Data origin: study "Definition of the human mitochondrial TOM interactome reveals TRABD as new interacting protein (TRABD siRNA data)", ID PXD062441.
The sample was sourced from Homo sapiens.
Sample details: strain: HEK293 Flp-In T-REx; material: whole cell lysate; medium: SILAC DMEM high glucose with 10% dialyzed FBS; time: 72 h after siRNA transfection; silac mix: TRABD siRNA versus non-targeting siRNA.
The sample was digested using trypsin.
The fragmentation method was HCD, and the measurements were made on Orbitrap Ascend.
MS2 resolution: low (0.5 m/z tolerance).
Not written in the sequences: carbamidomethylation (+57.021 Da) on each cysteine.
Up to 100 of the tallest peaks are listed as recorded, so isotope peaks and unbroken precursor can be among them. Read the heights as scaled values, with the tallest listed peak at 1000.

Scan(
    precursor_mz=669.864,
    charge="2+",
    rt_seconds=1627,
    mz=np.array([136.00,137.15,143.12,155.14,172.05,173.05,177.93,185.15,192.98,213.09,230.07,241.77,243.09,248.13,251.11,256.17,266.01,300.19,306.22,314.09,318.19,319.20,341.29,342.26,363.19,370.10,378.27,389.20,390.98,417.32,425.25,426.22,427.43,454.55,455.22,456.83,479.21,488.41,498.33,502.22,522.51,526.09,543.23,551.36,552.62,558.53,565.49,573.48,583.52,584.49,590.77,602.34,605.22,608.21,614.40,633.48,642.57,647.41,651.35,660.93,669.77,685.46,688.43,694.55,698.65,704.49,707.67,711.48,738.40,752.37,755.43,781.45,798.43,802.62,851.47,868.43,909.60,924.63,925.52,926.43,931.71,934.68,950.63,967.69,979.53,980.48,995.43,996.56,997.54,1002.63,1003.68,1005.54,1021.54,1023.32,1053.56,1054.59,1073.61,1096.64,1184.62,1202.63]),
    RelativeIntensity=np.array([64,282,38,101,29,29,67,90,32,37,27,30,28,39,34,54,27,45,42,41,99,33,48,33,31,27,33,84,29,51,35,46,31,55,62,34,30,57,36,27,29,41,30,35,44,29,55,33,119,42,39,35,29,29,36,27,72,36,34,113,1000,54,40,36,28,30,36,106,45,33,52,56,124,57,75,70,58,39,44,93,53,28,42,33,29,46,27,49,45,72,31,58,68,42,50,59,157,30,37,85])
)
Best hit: K[Label:13C(6)15N(2)]EAAENSLVAYK[Label:13C(6)15N(2)]
P(correct): 0.99
Next best: none
PTMs: a heavy SILAC label on K1 and a heavy SILAC label on K12
Calculated monoisotopic mass: 1337.7162 Da
Explained intensity: 25%
Cleavages seen: 9 of 11
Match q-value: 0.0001
Taxon: Homo sapiens
Observed mass: 1337.713 Da
Order not fixed by the main ion series: A4-N6
What each peak is: y1 = 155.14, y2 = 318.19, y3 = 389.20, y4 = 488.41, y6 = 688.43, y9 = 1002.63, y10 = 1073.61, y11 = 1202.63, b6 = 651.35, b7 = 738.40, b8 = 851.47, b10 = 1021.54, b11 = 1184.62, y1-H2O = 137.15, y2-H2O = 300.19, b2-H2O = 248.13, parent-H2O++ = 660.93, imm(Y) = 136.00